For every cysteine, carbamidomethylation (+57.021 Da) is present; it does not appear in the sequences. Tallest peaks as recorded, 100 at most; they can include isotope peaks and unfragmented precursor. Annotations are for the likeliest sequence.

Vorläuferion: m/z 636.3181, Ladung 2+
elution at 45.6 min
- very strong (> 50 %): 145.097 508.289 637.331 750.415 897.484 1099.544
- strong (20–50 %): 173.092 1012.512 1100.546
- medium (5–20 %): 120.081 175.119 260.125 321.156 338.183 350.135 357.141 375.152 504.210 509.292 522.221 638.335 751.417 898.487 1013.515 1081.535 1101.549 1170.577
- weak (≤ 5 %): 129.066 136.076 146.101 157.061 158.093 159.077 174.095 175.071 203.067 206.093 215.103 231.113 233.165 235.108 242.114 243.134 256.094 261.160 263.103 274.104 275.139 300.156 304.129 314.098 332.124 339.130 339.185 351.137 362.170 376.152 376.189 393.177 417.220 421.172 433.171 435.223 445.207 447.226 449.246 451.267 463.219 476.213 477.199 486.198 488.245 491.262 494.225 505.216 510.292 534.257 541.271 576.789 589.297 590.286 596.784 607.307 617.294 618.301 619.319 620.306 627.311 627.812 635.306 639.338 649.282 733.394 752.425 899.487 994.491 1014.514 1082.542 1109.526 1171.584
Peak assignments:
  175.119 y1
  338.183 y2
  451.267 y3
  508.289 y4
  750.415 y6
  897.484 y7
  449.246 y7²⁺
  1012.512 y8
  1099.544 y9
  1170.577 y10
  173.092 b2
  260.125 b3
  375.152 b4
  522.221 b5
  158.093 y1-NH3
  321.156 y2-NH3
  491.262 y4-NH3
  619.319 y5-H2O
  620.306 y5-NH3
  733.394 y6-NH3
  1081.535 y9-H2O
  541.271 y9-H2O²⁺
  576.789 y10-H2O²⁺
  242.114 b3-H2O
  357.141 b4-H2O
  504.210 b5-H2O
  617.294 b6-H2O
  145.097 a2
  494.225 a5
  627.311 parent-H2O²⁺
  159.077 int AS
  175.071 int SD-CO
  203.067 int SD
  233.165 int FI-CO
  235.108 int DF-CO
  243.134 int IE
  256.094 int ASD-H2O
  261.160 int FI
  263.103 int DF
  274.104 int ASD
  300.156 int IEG
  332.124 int SDF-H2O
  350.135 int SDF
  376.189 int DFI
  421.172 int ASDF
  447.226 int FIEG
  463.219 int SDFI
  120.081 imm F
  136.076 imm Y
  146.101 a2+i
  174.095 b2+i
  339.185 y2+i
  351.137 int SDF+i
  376.152 b4+i
  505.216 b5-H2O+i
  509.292 y4+i
  510.292 y4+2i
  618.301 b6-H2O+i
  627.812 parent-H2O²⁺+i
  751.417 y6+i
  752.425 y6+2i
  898.487 y7+i
  899.487 y7+2i
  1013.515 y8+i
  1014.514 y8+2i
  1082.542 y9-H2O+i
  1100.546 y9+i
  1101.549 y9+2i
  1171.584 y10+i
Candidate: TASDFIEGIYR
Probability: 0.99
Next best: -
Mods: none
Precursor error: +1.8 ppm
Backbone bonds with an ion: 9 of 10
Stretches of unproven order: I6-E7

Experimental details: Sample species: Homo sapiens. The fragmentation method was HCD.